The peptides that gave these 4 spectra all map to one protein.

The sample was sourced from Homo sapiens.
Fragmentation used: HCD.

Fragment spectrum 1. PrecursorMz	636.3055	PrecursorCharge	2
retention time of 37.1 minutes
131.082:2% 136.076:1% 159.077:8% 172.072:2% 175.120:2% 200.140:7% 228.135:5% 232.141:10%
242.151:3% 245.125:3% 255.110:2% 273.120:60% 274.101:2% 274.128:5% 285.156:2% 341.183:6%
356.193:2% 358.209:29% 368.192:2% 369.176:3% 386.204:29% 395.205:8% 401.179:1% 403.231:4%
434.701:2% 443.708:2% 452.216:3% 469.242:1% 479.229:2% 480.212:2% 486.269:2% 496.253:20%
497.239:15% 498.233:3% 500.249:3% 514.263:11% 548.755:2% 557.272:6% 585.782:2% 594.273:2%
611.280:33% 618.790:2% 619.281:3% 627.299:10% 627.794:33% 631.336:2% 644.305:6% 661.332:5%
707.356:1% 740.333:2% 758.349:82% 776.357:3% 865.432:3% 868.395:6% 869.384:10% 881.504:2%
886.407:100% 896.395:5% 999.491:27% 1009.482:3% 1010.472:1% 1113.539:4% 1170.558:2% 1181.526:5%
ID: TGNIQFDTYGR
Conf.: confident
Other contenders: nothing close
Assigned peaks: 175.120: y1, 232.141: y2, 395.205: y3, 496.253: y4, 611.280: y5, 758.349: y6, 886.407: y7, 443.708: y7++, 999.491: y8, 500.249: y8++, 1113.539: y9, 557.272: y9++, 1170.558: y10, 585.782: y10++, 159.077: b2, 273.120: b3, 386.204: b4, 514.263: b5, 661.332: b6, 776.357: b7, 479.229: y4-NH3, 740.333: y6-H2O, 868.395: y7-H2O, 869.384: y7-NH3, 434.701: y7-H2O++, 548.755: y9-NH3++, 255.110: b3-H2O, 368.192: b4-H2O, 369.176: b4-NH3, 497.239: b5-NH3, 644.305: b6-NH3, 131.082: a2, 245.125: a3, 358.209: a4, 486.269: a5, 627.299: precursor-H2O++, 627.794: precursor-NH3++, 172.072: internal GN, 200.140: internal NI-CO, 228.135: internal NI, 242.151: internal IQ, 285.156: internal GNI, 356.193: internal NIQ, 136.076: immonium Y

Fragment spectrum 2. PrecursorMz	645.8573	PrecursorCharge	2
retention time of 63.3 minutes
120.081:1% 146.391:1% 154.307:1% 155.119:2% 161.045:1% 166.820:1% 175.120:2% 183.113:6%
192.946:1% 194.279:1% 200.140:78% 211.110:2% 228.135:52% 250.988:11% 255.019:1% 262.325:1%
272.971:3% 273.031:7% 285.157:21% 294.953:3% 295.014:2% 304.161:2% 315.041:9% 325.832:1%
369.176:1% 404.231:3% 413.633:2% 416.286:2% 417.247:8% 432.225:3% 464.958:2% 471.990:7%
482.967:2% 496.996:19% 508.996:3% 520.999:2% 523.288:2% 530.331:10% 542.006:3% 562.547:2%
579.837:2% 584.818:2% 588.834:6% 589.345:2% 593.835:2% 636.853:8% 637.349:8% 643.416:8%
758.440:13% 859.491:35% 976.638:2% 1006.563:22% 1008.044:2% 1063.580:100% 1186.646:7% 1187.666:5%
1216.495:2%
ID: NLGFTDILLER
Conf.: confident
Other contenders: nothing close
Assigned peaks: 175.120: y1, 304.161: y2, 417.247: y3, 530.331: y4, 643.416: y5, 758.440: y6, 859.491: y7, 1006.563: y8, 1063.580: y9, 588.834: y10++, 228.135: b2, 285.157: b3, 432.225: b4, 523.288: y9-H2O++, 579.837: y10-H2O++, 211.110: b2-NH3, 200.140: a2, 404.231: a4, 636.853: precursor-H2O++, 637.349: precursor-NH3++, 120.081: immonium F

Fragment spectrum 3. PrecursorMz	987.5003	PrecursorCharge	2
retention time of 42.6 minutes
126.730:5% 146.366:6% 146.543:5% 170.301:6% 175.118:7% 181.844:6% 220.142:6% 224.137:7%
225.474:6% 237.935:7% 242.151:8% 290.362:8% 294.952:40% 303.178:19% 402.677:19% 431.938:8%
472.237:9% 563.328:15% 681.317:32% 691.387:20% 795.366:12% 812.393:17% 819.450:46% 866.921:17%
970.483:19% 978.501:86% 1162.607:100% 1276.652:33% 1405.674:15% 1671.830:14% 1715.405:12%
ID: QIVNNENPM[Oxidation]VQQFIQR
Conf.: confident
Other contenders: nothing close
Assigned peaks: 175.118: y1, 303.178: y2, 563.328: y4, 691.387: y5, 819.450: y6, 1162.607: y9, 1276.652: y10, 1405.674: y11, 866.921: y14++, 242.151: b2, 812.393: b7, 1671.830: b14, 224.137: b2-H2O, 681.317: b6-NH3, 795.366: b7-NH3, 978.501: precursor-H2O++

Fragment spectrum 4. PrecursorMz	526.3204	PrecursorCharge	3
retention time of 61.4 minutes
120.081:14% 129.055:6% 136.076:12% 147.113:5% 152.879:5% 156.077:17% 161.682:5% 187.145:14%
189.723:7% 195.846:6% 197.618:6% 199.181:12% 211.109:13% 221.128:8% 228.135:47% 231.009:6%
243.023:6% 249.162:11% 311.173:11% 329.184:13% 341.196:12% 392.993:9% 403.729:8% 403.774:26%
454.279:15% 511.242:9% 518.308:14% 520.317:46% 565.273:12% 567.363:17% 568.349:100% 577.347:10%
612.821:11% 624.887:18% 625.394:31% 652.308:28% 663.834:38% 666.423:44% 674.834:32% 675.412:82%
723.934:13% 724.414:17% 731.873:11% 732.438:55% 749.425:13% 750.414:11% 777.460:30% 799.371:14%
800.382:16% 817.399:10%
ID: INTILEQVVILGKH
Conf.: confident
Other contenders: nothing close
Assigned peaks: 156.077: y1, 341.196: y3, 454.279: y4, 567.363: y5, 666.423: y6, 568.349: y10++, 624.887: y11++, 675.412: y12++, 732.438: y13++, 228.135: b2, 329.184: b3, 211.109: b2-NH3, 311.173: b3-H2O, 520.317: precursor-H2O+++

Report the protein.
Glutamate receptor 3 (GRIA3, P42263).

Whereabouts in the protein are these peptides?
INTILEQVVILGKH (226-239), NLGFTDILLER (249-259), QIVNNENPMVQQFIQR (271-286), TGNIQFDTYGR (367-377).

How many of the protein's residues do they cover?
6% of the sequence (52 out of 894 residues).